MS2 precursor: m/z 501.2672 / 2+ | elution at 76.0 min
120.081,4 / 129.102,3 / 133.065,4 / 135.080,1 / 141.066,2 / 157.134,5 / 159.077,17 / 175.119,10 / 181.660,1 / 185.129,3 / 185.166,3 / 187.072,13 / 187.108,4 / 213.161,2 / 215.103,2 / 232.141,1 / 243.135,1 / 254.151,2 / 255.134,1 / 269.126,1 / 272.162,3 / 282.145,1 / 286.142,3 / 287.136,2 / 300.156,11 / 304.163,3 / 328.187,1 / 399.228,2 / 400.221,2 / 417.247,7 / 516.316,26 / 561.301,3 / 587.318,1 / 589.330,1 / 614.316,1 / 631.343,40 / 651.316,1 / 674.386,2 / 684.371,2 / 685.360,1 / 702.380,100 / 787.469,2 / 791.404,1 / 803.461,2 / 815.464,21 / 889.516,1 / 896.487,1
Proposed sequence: DAIADVLER 0.99
Formula: C42H72N12O16
Error: +0.9 ppm
Bond coverage: 7 of 8
Protein match: Replicative DNA helicase DnaB (dnaB, P9WMR3)
Species: Mycobacterium tuberculosis
Stretches of unproven order: D1-A2
Ion assignments:
y6	702.380
y5	631.343
y4	516.316
y7	815.464
a2	159.077
b2	187.072
b3	300.156
y1	175.119
y3	417.247
internal AI-CO	157.134
internal DV-CO	187.108
internal AI	185.129
y2	304.163
internal VL-CO	185.166
a3	272.162
internal ADV	286.142
y2-NH3	287.136
y3-NH3	400.221
internal VL	213.161
y6-H2O	684.371
internal IADV	399.228
internal DV	215.103
internal DVL	328.187
y6-NH3	685.360
y5-NH3	614.316
internal LE	243.135
b3-H2O	282.145

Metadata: Organism: Mycobacterium tuberculosis H37Rv. The study uses induction of the ribosome-stalling toxin VapC4 in Mycobacterium tuberculosis to find newly synthesized proteins and help annotate open reading frames. A vapC4 expression plasmid was induced (or not) with anhydrotetracycline in a parental strain and a vapBC4 deletion strain, and nascent proteins were labelled and enriched. The protease here was trypsin. What were the spectra measured on? Orbitrap Eclipse.